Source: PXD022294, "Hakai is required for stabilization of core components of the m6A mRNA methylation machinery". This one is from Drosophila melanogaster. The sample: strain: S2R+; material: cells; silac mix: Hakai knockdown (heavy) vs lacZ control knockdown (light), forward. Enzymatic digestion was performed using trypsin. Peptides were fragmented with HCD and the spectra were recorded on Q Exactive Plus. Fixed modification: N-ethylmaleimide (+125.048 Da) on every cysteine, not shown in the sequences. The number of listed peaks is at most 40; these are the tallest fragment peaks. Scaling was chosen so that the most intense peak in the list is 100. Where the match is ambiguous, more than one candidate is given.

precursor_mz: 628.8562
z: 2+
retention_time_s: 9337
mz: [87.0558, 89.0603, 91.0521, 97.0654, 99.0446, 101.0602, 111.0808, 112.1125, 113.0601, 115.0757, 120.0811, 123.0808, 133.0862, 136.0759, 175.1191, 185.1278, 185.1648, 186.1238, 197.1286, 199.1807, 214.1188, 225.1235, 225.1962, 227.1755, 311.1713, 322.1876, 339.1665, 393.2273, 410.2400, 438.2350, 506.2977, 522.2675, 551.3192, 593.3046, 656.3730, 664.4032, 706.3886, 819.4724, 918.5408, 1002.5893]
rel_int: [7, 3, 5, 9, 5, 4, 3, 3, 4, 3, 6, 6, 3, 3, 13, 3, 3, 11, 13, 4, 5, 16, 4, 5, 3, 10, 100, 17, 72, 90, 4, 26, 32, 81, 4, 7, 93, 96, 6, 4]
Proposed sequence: (-17.03)-QINVLLAEAFR - 99%
Modifications: cyclisation to pyroglutamate on the N-terminus; Molecular formula: C58H93N15O16; Mass error: +4.3 ppm; Bonds covered: 9 of 10; Protein match: LD44506p (Tbc1d22, Q95RC5); Precursor neutral mass: 1255.698 Da; Order taken from the database: Q1-I2
Explained peaks: 87.0558 = immonium N, 120.0811 = immonium F, 175.1191 = y1, 185.1278 = internal LA, 186.1238 = internal NV-CO, 197.1286 = a2, 199.1807 = internal LL-CO, 214.1188 = internal NV, 225.1235 = b2, 227.1755 = internal LL, 311.1713 = a3, 322.1876 = y2, 339.1665 = b3, 393.2273 = y3, 410.2400 = y7 2+, 438.2350 = b4, 522.2675 = y4, 551.3192 = b5, 593.3046 = y5, 664.4032 = b6, 706.3886 = y6, 819.4724 = y7, 918.5408 = y8